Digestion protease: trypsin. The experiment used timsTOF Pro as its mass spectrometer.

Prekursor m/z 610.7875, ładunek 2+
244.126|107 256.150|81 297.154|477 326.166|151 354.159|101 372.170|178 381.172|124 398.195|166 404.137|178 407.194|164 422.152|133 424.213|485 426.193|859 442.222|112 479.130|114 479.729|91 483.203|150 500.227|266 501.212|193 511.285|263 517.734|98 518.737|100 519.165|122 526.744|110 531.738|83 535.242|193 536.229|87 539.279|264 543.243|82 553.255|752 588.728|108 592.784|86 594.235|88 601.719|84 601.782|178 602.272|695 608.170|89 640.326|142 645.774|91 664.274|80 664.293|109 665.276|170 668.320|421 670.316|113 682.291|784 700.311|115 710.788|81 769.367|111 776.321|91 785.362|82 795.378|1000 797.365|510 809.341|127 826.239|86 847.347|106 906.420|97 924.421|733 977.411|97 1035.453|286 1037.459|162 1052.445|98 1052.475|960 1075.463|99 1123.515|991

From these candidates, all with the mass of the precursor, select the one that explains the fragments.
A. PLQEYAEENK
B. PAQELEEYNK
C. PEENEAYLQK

B - PAQELEEYNK. Matched b and y ion counts: 1 for A, 14 for B and 1 for C.

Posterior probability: 0.99
Annotation: 795.378 y(6), 1123.515 y(9), 1052.475 y(8), 426.193 b(4), 682.291 y(5), 553.255 y(4), 924.421 y(7), 602.272 parent-NH3^2, 797.365 b(7), 424.213 y(3), 297.154 b(3), 668.320 b(6), 1035.453 y(8)-NH3, 500.227 internal-QELE, 539.279 b(5), 511.285 a(5), 501.212 internal-ELEE, 535.242 y(4)-H2O, 601.782 parent-H2O^2, 372.170 internal-ELE, 665.276 y(5)-NH3, 398.195 y(6)^2, 407.194 y(3)-NH3, 640.326 a(6), 422.152 internal-EEY, 442.222 internal-AQEL, 769.367 a(7), 526.744 y(8)^2, 664.293 y(5)-H2O, 244.126 y(2)-NH3, 517.734 y(8)-H2O^2, 906.420 y(7)-H2O, 536.229 y(4)-NH3